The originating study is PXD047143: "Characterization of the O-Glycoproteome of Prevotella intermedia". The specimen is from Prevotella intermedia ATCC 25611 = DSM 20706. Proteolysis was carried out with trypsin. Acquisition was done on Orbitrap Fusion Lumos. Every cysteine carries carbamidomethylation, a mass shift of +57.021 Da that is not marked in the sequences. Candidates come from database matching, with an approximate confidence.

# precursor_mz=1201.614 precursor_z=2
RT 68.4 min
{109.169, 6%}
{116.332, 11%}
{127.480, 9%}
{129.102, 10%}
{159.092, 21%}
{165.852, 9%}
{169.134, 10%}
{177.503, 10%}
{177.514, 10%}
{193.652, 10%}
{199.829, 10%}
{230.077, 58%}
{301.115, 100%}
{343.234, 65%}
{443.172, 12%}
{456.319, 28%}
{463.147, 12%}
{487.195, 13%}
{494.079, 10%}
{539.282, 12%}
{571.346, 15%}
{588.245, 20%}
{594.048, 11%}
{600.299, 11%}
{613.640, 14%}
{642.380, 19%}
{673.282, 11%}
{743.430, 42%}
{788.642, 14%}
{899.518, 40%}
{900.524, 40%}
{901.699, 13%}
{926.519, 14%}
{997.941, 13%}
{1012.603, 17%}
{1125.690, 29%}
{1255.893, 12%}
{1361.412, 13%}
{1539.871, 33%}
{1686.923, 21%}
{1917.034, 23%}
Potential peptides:
1. NDAWTQFGEDILLGVTADLPVK 99%
Monoisotopic mass: 2401.2165 Da
Share of listed intensity explained: 67%
Bonds covered: 14 of 21
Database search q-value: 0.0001
Neutral mass: 2401.213 Da
Residues the ladder does not order: N1-D2, G8-I11, G14-V15, P20-K22
Interpreted peaks:
ion	m/z
y1-H2O	129.102
immonium W	159.092
b2	230.077
b3	301.115
y3	343.234
y4	456.319
b4	487.195
y5	571.346
b5	588.245
y6	642.380
y7	743.430
y9	899.518
y9 isotope	900.524
y10	1012.603
y11	1125.690
y15	1539.871
y16	1686.923